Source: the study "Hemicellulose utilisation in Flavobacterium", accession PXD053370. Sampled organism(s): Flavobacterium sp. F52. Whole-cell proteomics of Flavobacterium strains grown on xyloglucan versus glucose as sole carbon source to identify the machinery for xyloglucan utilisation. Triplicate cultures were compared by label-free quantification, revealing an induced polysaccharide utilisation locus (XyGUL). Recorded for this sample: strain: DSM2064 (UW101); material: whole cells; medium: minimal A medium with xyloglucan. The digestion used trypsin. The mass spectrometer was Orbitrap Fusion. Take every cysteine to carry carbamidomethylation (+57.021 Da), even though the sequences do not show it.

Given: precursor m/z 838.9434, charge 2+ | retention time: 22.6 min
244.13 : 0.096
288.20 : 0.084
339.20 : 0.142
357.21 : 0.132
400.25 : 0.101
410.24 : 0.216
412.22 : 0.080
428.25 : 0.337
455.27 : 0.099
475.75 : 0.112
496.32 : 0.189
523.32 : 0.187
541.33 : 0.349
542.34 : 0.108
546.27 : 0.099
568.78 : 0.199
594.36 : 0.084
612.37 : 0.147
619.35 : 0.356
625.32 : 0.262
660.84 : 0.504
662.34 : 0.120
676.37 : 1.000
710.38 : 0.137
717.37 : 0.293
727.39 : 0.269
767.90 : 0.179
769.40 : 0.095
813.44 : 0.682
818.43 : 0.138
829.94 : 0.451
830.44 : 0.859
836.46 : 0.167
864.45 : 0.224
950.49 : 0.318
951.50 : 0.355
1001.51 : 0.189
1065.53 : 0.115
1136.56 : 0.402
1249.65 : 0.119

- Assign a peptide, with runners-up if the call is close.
  AATIALADHHGPAYLR (prob. 99%)

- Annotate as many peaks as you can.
  - 676.37: y6
- 830.44: prec-NH3(2+)
- 813.44: y7
- 660.84: y12(2+)
- 829.94: prec-H2O(2+)
- 1136.56: y10
- 619.35: y5
- 951.50: y8 13C
- 541.33: b6
- 428.25: b5
- 950.49: y8
- 717.37: y13(2+)
- 727.39: b8
- 625.32: y11(2+)
- 864.45: b9
- 410.24: b5-H2O
- 568.78: y10(2+)
- 1001.51: b10
- 523.32: b6-H2O
- 767.90: y14(2+)
- 836.46: a9
- 612.37: b7
- 339.20: b4-H2O
- 357.21: b4
- 1249.65: y11
- 1065.53: y9
- 475.75: y8(2+)
- 244.13: b3
- 288.20: y2
- 594.36: b7-H2O

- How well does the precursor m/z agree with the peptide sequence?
  theoretical_mz=838.9470; error=-4.3 ppm.

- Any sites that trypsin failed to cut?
  Count: 0.

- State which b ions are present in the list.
  b3, b4, b5, b6, b7, b8, b9 and b10.

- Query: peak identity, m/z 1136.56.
  m/z 1136.56 is due to y10, that is, the last 10 residues (ADHHGPAYLR), charge 1+.